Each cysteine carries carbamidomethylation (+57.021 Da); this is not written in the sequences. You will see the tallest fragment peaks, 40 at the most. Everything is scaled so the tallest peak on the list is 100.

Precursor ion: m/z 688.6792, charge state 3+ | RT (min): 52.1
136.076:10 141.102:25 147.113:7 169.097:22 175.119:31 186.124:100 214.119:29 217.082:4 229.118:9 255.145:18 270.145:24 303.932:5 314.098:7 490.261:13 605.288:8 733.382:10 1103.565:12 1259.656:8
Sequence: NVLDSEFGVEQLKDSIDR
Confidence in the match: 0.90
PTMs: none
Precursor mass error: -0.6 ppm
Intensity explained: 65%
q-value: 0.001
Protein: 1-alkyl-2-acetylglycerophosphocholine esterase (PLA2G7, A0A9L0S6X4)
Precursor neutral mass: 2063.016 Da
Residues the ladder does not order: N1-V2, L3-F7, G8-V9, E10-L12, S15-D17
Ion assignments: 175.119 y1 | 186.124 a2 | 214.119 b2 | 217.082 SE internal | 229.118 LD internal | 490.261 y4 | 605.288 y5 | 733.382 y6 | 1103.565 y9 | 1259.656 y11

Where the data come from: Sample: Equus caballus. The sample: material: synovial fluid; health: osteochondrosis; extract: ProteoMiner low-abundance protein enrichment, on-bead tryptic digest. Digested with trypsin. Acquired on Q Exactive.